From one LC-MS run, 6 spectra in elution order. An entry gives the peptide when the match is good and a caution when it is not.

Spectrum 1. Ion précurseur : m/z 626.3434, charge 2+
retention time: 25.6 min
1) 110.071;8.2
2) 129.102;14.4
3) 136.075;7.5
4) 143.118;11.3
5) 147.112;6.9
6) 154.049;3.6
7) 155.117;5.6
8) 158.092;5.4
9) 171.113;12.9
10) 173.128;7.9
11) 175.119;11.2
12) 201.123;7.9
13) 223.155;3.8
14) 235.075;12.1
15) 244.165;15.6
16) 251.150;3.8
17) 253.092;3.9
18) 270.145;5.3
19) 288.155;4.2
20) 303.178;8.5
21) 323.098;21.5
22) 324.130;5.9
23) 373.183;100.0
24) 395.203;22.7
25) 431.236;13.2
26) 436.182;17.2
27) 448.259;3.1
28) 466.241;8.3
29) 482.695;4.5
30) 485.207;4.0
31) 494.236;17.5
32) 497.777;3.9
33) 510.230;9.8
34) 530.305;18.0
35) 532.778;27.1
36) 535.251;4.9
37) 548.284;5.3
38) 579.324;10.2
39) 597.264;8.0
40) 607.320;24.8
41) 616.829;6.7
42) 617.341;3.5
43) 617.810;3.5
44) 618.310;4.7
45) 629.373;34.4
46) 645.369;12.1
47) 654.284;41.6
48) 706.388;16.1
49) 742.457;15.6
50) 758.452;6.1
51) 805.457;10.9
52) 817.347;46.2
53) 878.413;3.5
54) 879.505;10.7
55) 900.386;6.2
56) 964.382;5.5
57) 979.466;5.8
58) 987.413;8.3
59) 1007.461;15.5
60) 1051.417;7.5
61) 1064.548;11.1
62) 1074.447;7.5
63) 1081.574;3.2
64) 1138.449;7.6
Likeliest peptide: AVADH[Oxidation]IVVGAGAR
Probability correct: 40%
Next best: none
Peak labels:
110.071: imm H
143.118: a2+
158.092: y1-NH3+
171.113: b2+
175.119: y1+
303.178: y3+
431.236: y5+
448.259: y9++
510.230: b5+
530.305: y6+
532.778: y11-NH3++
617.341: p-H2O++
629.373: y7+
742.457: y8+
1064.548: y11-NH3+
1081.574: y11+

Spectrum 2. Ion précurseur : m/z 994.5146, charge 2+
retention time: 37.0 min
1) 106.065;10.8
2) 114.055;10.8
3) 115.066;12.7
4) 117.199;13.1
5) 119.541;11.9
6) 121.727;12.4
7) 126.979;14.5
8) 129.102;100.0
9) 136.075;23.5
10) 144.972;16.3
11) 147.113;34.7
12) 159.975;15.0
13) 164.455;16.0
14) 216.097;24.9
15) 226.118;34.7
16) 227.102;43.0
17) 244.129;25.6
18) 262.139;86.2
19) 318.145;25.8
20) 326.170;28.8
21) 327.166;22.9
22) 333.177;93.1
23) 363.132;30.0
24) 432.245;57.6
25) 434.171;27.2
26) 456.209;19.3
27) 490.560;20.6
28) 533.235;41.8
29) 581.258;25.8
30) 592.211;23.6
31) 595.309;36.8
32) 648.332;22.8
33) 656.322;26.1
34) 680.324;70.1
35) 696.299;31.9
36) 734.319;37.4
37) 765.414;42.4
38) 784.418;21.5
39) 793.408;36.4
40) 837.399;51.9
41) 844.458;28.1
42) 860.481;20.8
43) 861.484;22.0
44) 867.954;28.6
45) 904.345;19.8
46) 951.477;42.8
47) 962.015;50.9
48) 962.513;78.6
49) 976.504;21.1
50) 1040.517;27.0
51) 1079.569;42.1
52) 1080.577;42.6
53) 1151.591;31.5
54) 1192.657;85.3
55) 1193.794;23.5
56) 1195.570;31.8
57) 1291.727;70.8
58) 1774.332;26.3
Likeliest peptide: VSGAM[Oxidation]AYVLKDQLYVADK with an M+1 precursor
Probability correct: 99%
Next best: none
Molecular formula: C89H143N21O28S
Peak labels:
129.102: y1-H2O+
136.075: imm Y
147.113: y1+
216.097: internal SGA
226.118: b3-H2O+
244.129: b3+
262.139: y2+
333.177: y3+
363.132: internal SGAM[Oxidation]
432.245: y4+
533.235: b6+
595.309: y5+
696.299: b7+
844.458: b9-CH4SO+
951.477: y8+
962.015: p-CH4SO++
962.513: p-CH4SO++ M+1
1079.569: y9+
1080.577: y9+ M+1
1192.657: y10+
1291.727: y11+

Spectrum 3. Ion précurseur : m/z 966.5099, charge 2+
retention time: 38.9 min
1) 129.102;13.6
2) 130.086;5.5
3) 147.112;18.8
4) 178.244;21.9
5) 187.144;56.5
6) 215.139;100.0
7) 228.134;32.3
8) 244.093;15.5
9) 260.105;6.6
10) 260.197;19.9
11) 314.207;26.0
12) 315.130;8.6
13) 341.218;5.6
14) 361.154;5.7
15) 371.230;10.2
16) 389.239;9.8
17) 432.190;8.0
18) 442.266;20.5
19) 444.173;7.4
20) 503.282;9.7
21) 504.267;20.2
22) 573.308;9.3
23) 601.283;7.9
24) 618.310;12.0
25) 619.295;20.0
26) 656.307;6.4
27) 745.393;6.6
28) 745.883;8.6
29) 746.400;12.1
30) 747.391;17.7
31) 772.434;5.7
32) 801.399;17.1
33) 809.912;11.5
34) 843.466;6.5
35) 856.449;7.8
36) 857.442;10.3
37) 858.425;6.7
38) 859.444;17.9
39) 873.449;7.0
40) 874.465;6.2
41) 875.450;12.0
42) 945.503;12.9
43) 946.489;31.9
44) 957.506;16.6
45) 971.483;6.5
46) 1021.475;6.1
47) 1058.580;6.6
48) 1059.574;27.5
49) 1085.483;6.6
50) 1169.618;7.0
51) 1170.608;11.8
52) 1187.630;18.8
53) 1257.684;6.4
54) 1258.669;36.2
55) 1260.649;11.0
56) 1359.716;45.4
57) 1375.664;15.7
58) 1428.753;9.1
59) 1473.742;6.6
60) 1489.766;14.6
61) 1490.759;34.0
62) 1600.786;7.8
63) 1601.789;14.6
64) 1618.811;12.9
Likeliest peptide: TLVQMTAQLAQKDN[Deamidated]ELK
Probability correct: 99%
Next best: none
Molecular formula: C82H142N22O29S
Precursor mass error: +1.0 ppm
Peak labels:
129.102: y1-H2O+
130.086: y1-NH3+
147.112: y1+
187.144: a2+
215.139: b2+
228.134: internal VQ
260.105: internal QM
260.197: y2+
314.207: b3+
341.218: internal LVQ
361.154: internal QMT
371.230: y3-H2O+
389.239: y3+
432.190: internal QMTA
442.266: b4+
504.267: y4+
573.308: b5+
601.283: y5-H2O+
619.295: y5+
745.393: b7+
745.883: y13++
747.391: y6+
801.399: y14-NH3++
809.912: y14++
857.442: y7-H2O+
858.425: y7-NH3+
859.444: y15++
873.449: b8+
875.450: y7+
946.489: y8+
957.506: p-H2O++
1059.574: y9+
1169.618: y10-H2O+
1170.608: y10-NH3+
1187.630: y10+
1258.669: y11+
1359.716: y12+
1428.753: b13+
1473.742: y13-NH3+
1490.759: y13+
1600.786: y14-H2O+
1601.789: y14-NH3+
1618.811: y14+

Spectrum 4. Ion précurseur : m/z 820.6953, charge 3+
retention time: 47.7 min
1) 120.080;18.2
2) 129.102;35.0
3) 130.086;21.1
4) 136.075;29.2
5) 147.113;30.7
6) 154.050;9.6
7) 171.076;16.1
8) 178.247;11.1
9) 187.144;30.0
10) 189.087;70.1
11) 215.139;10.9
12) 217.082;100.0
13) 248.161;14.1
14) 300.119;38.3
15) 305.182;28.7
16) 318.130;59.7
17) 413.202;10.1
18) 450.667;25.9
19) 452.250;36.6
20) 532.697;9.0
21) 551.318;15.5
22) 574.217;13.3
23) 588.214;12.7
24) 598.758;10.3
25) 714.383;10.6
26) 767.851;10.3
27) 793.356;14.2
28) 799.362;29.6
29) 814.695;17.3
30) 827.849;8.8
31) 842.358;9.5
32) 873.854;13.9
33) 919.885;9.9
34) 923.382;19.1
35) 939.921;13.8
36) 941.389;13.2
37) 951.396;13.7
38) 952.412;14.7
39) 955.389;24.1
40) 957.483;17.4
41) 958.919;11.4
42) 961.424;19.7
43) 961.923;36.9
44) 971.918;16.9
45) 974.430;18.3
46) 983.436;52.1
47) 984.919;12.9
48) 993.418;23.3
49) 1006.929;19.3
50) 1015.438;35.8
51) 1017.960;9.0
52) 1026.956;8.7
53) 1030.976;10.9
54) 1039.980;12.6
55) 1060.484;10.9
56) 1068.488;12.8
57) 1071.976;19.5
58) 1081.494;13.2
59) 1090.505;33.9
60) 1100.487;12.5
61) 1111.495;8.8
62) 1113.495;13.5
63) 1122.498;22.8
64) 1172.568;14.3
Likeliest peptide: SETISTQDM[Oxidation]QLNTGWYVFGTK, carrying a calcium ion in place of two protons (+37.947 Da) at an undetermined site
Probability correct: 90%
Next best: none
Peak labels:
120.080: imm F
129.102: y1-H2O+
130.086: y1-NH3+
136.075: imm Y
147.113: y1+
187.144: internal TI-CO
189.087: a2+
215.139: internal TI
217.082: b2+
248.161: y2+
300.119: b3-H2O+
305.182: y3+
318.130: b3+
413.202: b4-H2O+
452.250: y4+
551.318: y5+
714.383: y6+
799.362: p-CH4SO+++
814.695: p-H2O+++
939.921: y16-CH4SO++
957.483: y8+
971.918: y16++
983.436: y17-CH4SO++
1006.929: y17-NH3++
1015.438: y17++
1039.980: y18-CH4SO++
1071.976: y18++
1090.505: y19-CH4SO++
1113.495: y19-H2O++
1122.498: y19++
1172.568: y10+

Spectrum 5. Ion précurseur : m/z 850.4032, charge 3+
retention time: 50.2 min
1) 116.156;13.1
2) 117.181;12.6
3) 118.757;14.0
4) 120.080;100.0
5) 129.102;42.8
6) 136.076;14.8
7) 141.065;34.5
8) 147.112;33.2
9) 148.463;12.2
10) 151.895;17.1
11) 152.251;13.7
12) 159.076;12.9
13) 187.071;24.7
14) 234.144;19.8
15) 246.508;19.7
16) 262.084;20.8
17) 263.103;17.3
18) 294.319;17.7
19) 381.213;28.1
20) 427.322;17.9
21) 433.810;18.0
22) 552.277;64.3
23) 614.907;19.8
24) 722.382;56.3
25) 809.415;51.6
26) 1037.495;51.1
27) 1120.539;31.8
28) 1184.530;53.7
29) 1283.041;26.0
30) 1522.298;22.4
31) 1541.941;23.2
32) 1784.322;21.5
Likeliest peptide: ADFDNLKLFN[Deamidated]SVM[Oxidation]NNSGLGNFSK
Probability correct: 50%
Next best: ADFDN[Deamidated]LKLFNSVM[Oxidation]NNSGLGNFSK, 35%
Peak labels under the best match:
120.080: imm F
129.102: y1-H2O+
147.112: y1+
159.076: a2+
187.071: b2+
234.144: y2+
262.084: internal M[Oxidation]N
263.103: internal DF
381.213: y3+
552.277: y5+
722.382: y7+
809.415: y8+
1037.495: y10+
1120.539: y11-CH4SO+
1184.530: y11+

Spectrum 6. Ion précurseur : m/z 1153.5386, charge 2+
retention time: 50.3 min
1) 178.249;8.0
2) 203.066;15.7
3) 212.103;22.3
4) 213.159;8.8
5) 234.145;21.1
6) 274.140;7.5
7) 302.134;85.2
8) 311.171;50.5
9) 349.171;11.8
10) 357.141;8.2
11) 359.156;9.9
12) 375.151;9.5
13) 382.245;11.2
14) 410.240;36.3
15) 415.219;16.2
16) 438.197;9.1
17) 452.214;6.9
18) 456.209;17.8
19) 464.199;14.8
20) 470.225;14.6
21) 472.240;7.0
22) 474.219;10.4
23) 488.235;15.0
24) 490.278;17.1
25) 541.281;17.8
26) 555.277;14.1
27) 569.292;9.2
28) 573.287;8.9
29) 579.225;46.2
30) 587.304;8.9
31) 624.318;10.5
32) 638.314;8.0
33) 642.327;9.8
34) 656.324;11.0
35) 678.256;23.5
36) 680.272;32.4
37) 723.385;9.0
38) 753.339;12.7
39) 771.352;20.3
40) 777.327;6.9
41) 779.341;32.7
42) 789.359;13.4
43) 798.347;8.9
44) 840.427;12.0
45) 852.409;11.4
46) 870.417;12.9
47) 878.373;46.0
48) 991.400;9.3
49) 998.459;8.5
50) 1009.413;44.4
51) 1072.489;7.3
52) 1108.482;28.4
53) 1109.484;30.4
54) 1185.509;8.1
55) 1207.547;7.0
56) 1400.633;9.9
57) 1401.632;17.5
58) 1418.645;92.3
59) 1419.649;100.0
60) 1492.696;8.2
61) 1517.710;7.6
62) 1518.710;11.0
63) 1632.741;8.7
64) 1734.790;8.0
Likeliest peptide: SDVLGTTDVPNVVM[Oxidation]T[Dehydrated]VTDDDSK
Probability correct: 90%
Next best: none
Molecular formula: C95H156N24O40S
Precursor mass error: -0.2 ppm
Peak labels:
203.066: b2+
212.103: internal PN
213.159: internal VL
234.145: y2+
274.140: a3+
302.134: b3+
311.171: internal VPN
349.171: y3+
375.151: internal GTTD
410.240: internal VPNV
415.219: b4+
464.199: y4+
472.240: b5+
555.277: b6-H2O+
573.287: b6+
579.225: y5+
656.324: b7-H2O+
680.272: y6+
771.352: b8-H2O+
779.341: y7+
789.359: b8+
870.417: b9-H2O+
991.400: y9-H2O+
1009.413: y9+
1108.482: y10+
1109.484: y10+ M+1
1207.547: y11+
1400.633: y13-H2O+
1418.645: y13+
1419.649: y13+ M+1
1517.710: y14+
1518.710: y14+ M+1
1632.741: y15+

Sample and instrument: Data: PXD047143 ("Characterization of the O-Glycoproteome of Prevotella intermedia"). Sample source (organism): Prevotella intermedia ATCC 25611 = DSM 20706. The sample: strain: ATCC 25611. The digestion used trypsin. For these measurements the instrument was Orbitrap Fusion Lumos.